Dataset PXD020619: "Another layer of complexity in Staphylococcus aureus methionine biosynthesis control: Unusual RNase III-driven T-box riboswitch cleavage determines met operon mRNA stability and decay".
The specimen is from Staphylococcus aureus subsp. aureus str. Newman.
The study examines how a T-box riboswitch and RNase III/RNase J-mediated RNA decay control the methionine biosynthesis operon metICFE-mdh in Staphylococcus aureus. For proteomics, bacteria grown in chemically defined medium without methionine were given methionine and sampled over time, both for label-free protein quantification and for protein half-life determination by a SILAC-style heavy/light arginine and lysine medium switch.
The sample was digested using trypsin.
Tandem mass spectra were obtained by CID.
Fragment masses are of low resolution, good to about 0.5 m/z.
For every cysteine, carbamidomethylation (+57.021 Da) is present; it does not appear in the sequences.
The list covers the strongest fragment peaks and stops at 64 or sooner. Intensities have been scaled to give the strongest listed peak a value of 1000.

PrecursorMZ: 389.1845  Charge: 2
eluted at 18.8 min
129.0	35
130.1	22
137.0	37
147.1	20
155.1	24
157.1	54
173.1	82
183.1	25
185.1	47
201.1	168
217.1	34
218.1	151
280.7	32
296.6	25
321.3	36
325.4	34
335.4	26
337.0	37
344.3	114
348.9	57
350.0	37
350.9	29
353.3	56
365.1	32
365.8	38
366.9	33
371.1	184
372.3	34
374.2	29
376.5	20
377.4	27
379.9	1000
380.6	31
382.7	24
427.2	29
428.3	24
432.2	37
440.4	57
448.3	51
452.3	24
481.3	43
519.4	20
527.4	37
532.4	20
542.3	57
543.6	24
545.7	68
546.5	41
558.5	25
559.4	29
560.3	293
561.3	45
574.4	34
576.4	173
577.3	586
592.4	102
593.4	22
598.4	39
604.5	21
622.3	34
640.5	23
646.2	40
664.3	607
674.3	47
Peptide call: ISEDDAK, 99%
Mods: none
Elemental formula: C31H52N8O15
Monoisotopic mass: 776.3552 Da
Share of listed intensity explained: 59%
Backbone bonds with an ion: 5 of 6
Organism: Staphylococcus aureus
Measured neutral mass: 776.354 Da
Peak annotations: 147.1 [y1], 173.1 [a2], 183.1 [b2-H2O], 201.1 [b2], 218.1 [y2], 379.9 [p-H2O 2+], 427.2 [b4-H2O], 448.3 [y4], 542.3 [b5-H2O], 560.3 [b5], 561.3 [b5 isotope], 577.3 [y5], 664.3 [y6]